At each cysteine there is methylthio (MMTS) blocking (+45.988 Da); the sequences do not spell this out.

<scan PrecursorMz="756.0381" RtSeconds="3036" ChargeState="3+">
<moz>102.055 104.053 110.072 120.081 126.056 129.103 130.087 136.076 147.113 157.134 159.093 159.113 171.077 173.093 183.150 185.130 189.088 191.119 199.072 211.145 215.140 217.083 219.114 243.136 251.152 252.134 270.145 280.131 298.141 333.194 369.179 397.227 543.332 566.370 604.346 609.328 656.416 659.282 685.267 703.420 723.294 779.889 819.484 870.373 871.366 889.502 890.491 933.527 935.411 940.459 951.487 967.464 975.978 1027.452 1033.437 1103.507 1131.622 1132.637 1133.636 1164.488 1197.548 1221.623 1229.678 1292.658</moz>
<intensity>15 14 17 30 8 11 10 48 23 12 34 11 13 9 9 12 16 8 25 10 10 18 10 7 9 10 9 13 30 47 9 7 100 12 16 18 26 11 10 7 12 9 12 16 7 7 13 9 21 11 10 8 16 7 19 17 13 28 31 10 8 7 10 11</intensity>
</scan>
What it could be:
1) ESVATGYHEASSNNYLPIWK	very likely, 90%
Modified residues: none | Theoretical neutral mass: 2265.0702 Da | Precursor error: +9.8 ppm | Explained intensity: 54% | Bonds covered: 12 of 19 | Protein match: Uncharacterized ABC transporter ATP-binding protein YDR061W (YDR061W, Q12298) | Protein's organism: Saccharomyces cerevisiae | Stretches of unproven order: E1-S2, T5-Y7, H8-E9, S11-N13, P17-I18
Fragment annotation: y1 at 147.113 | y2 at 333.194 | y4 at 543.332 | y5 at 656.416 | y6 at 819.484 | y7 at 933.527 | y10 at 1221.623 | y11 at 1292.658 | y13^2+ at 779.889 | y16^2+ at 940.459 | y17^2+ at 975.978 | b2 at 217.083 | b18^2+ at 967.464 | y1-18 at 129.103 | y1-17 at 130.087 | b2-18 at 199.072 | b3-18 at 298.141 | b4-18 at 369.179 | b10-18 at 1027.452 | a1 at 102.055 | a2 at 189.088 | AT internal at 173.093 | LP-28 internal at 183.150 | LP internal at 211.145 | PIW internal at 397.227 | imm. H at 110.072 | imm. Y at 136.076 | imm. W at 159.093

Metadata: This one is from Saccharomyces cerevisiae. Sample details: material: mitochondria; method: Orbitrap Exploris 480, DDA positive mode. Protease for the digest: trypsin.